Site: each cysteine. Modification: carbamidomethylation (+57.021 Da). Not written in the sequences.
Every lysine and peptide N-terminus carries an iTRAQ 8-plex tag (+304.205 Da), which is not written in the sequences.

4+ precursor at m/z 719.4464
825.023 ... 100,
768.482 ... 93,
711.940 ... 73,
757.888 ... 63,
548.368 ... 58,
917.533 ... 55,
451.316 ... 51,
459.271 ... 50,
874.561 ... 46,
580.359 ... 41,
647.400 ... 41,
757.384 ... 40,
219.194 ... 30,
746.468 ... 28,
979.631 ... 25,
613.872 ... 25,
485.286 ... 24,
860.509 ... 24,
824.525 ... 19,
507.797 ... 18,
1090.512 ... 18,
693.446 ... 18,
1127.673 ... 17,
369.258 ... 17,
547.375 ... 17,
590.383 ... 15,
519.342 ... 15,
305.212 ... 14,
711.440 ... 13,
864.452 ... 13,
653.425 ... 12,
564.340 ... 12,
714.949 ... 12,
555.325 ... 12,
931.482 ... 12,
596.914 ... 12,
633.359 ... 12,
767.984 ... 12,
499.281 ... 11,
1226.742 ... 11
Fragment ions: 305.212 = whole tag, 451.316 = y1, 519.342 = b2, 547.375 = y4 2+, 548.368 = y2, 590.383 = b3, 596.914 = y5 2+, 647.400 = b4, 653.425 = y12 3+, 711.940 = y7 2+, 714.949 = parent-H2O 4+, 746.468 = b5, 768.482 = y8 2+, 825.023 = y9 2+, 860.509 = b6, 874.561 = y10 2+, 917.533 = b7, 979.631 = y12 2+, 1127.673 = b9, 1226.742 = b10
Best candidate: TIAGVNGPLVILDN[Deamidated]VKLPK
How sure: 0.95
Chemical formula: C111[13C]21H228N31[15N]3O35
Calculated monoisotopic mass: 2873.7722 Da
Explained intensity: 61%
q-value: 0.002
From protein: Vacuolar proton pump subunit B (PHATRDRAFT_24978, B7FQQ8)
Location: 35-53
Organism: Phaeodactylum tricornutum
Observed mass: 2873.756 Da
Order not fixed by the main ion series: T1-I2, P8-L9, D13-N14, K16-L17

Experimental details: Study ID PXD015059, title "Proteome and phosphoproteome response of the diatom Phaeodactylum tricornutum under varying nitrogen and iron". Organism(s): Phaeodactylum tricornutum. Conditions of this sample: material: cells. Protease for the digest: trypsin. Mass spectrometer: LTQ Orbitrap Velos.